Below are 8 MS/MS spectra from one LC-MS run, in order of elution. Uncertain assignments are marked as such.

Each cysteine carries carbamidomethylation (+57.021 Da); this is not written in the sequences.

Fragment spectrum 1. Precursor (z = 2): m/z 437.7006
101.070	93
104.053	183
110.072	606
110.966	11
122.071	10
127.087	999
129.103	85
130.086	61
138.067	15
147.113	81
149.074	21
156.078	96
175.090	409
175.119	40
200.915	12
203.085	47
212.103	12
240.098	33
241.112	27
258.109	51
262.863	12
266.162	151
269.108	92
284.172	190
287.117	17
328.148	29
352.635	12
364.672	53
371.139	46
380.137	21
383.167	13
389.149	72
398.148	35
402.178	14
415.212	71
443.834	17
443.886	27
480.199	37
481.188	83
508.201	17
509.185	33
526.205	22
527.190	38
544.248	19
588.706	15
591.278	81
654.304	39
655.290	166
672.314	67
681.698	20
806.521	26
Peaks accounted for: 147.113 -> y1, 284.172 -> y2, 415.212 -> y3, 544.248 -> y4, 672.314 -> y5, 402.178 -> y6²⁺, 203.085 -> b2, 129.103 -> y1-H2O, 130.086 -> y1-NH3, 266.162 -> y2-H2O, 654.304 -> y5-H2O, 655.290 -> y5-NH3, 328.148 -> y5-NH3²⁺, 175.090 -> a2, 240.098 -> int. QE-H2O, 241.112 -> int. MH-CO, 258.109 -> int. QE, 269.108 -> int. MH, 371.139 -> int. MQE-H2O, 380.137 -> int. EMH-H2O, 389.149 -> int. MQE, 398.148 -> int. EMH, 526.205 -> int. QEMH, 101.070 -> immonium Q, 104.053 -> immonium M, 110.072 -> immonium H
Proposed peptide: AMQEMHK
Est. probability: 98%
Runners-up: none
Theoretical neutral mass: 873.3837 Da; Matched intensity: 61%

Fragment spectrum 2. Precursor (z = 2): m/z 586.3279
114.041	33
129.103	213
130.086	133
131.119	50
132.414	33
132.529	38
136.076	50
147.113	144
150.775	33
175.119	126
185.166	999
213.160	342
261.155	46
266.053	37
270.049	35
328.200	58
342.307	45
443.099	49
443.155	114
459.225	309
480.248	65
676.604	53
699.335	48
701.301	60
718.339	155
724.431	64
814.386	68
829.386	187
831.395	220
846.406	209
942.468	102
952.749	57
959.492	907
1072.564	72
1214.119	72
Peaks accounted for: 147.113 -> y1, 261.155 -> y2, 718.339 -> y6, 846.406 -> y7, 959.492 -> y8, 480.248 -> y8²⁺, 1072.564 -> y9, 213.160 -> b2, 129.103 -> y1-H2O, 130.086 -> y1-NH3, 829.386 -> y7-NH3, 942.468 -> y8-NH3, 185.166 -> a2
Proposed peptide: VILQGRDENK
Est. probability: 98%
Runners-up: none
Theoretical neutral mass: 1170.6357 Da; Matched intensity: 68%; Source protein: phosphoserine phosphatase (FUT82_00625, A0A0B7GUH7); Position in protein: 396-405

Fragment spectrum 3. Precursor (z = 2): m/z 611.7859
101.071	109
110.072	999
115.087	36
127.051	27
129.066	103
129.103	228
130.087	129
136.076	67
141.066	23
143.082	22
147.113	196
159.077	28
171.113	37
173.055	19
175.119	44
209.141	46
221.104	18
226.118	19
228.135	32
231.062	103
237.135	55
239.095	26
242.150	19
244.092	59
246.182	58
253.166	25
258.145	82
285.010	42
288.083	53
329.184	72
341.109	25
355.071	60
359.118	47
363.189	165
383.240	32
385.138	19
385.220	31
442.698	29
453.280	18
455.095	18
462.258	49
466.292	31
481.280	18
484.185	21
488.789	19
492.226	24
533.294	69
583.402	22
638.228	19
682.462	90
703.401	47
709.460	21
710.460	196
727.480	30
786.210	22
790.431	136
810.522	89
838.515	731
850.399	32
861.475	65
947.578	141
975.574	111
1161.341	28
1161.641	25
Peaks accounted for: none made
Proposed peptide: unidentified
Part of the spectrum fits: AGDDASGLAVSEK (2+, m/z 610.30): 129.066 -> b2, 147.113 -> y1, 244.092 -> b3, 359.118 -> b4, 363.189 -> y3, 462.258 -> y4, 533.294 -> y5, 703.401 -> y7, 790.431 -> y8

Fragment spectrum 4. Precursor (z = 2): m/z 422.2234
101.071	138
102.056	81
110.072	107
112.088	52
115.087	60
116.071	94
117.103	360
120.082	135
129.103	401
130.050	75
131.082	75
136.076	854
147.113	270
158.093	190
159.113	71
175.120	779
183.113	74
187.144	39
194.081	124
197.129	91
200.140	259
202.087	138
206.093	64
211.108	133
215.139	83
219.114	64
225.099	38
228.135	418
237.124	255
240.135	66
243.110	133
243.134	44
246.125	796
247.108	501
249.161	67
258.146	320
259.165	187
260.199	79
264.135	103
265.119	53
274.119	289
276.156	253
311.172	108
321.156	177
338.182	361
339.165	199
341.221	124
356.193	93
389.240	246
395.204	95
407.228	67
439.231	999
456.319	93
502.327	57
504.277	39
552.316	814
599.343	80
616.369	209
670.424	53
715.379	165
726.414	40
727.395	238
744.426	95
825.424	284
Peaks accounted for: none made
Proposed peptide: none found

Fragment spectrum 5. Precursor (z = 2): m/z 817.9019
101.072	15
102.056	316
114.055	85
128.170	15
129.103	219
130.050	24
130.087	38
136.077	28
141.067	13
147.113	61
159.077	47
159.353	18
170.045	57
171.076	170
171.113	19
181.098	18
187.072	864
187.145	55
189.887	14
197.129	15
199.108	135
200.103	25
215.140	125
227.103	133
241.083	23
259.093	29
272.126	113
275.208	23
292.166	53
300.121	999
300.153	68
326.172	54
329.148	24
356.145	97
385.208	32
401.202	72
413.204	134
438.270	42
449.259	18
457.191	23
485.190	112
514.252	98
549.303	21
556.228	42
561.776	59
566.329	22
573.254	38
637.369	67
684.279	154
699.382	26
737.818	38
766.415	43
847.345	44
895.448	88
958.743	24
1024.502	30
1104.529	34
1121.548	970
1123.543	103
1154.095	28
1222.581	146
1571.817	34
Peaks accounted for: none made
Proposed peptide: none found

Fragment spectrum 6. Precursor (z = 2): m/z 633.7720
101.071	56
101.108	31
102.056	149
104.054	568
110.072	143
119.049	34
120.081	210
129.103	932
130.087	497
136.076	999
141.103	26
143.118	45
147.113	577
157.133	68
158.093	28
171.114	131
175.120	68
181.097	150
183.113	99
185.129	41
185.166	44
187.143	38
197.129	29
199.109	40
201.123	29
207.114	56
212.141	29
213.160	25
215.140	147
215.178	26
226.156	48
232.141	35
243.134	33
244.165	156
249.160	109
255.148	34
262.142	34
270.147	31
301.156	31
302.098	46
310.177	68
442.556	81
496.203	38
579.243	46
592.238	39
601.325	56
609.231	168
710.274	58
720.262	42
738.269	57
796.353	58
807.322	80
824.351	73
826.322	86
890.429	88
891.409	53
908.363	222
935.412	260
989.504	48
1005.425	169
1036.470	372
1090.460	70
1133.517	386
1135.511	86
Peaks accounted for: none made
Proposed peptide: no peptide assigned

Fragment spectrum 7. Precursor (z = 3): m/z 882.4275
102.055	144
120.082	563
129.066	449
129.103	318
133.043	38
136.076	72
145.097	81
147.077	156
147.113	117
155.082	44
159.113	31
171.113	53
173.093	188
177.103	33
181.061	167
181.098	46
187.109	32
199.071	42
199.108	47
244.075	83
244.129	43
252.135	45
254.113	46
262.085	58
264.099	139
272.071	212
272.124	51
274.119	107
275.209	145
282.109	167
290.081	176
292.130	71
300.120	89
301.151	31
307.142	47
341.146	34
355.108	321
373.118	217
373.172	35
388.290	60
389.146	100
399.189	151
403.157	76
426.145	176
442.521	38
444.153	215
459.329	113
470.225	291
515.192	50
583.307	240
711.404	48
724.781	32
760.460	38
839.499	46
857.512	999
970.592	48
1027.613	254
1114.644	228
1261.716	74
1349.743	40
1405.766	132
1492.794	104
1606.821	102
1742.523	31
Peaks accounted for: none made
Proposed peptide: unidentified
Part of the spectrum fits: ECTAADGFSVNSGSFSGLPTAEAIKK (3+, m/z 882.09): 147.113 -> y1, 275.209 -> y2, 290.081 -> b2, 388.290 -> y3, 459.329 -> y4, 760.460 -> y7, 857.512 -> y8, 970.592 -> y9, 1027.613 -> y10, 1114.644 -> y11, 1261.716 -> y12, 1405.766 -> y14, 1492.794 -> y15

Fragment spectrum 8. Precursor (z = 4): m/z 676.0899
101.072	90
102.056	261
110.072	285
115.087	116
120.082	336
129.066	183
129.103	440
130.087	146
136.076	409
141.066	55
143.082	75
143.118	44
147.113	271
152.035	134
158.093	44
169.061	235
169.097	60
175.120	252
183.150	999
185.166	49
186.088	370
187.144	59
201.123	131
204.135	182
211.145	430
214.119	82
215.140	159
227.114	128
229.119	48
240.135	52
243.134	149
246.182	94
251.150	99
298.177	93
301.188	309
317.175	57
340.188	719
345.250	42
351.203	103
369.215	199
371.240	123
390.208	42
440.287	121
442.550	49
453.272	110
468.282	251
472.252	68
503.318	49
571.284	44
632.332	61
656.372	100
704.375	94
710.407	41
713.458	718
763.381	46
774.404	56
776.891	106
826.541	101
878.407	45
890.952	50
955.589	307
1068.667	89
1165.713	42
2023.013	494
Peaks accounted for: none made
Proposed peptide: unassigned
Part of the spectrum fits: GQPIEIPLSAVVK (2+, m/z 675.90): 147.113 -> y1, 186.088 -> b2, 246.182 -> y2, 345.250 -> y3, 503.318 -> y5, 713.458 -> y7, 826.541 -> y8, 955.589 -> y9, 1068.667 -> y10, 1165.713 -> y11

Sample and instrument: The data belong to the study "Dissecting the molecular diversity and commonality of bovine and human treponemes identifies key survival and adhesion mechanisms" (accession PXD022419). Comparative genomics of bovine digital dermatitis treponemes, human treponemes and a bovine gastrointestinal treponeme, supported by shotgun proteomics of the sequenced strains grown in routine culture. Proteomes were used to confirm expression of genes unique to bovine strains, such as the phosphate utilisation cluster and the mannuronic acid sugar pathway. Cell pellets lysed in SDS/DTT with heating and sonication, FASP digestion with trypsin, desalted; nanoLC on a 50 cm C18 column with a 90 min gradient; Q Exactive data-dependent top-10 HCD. Protease used: trypsin. Acquisition instrument: Q Exactive.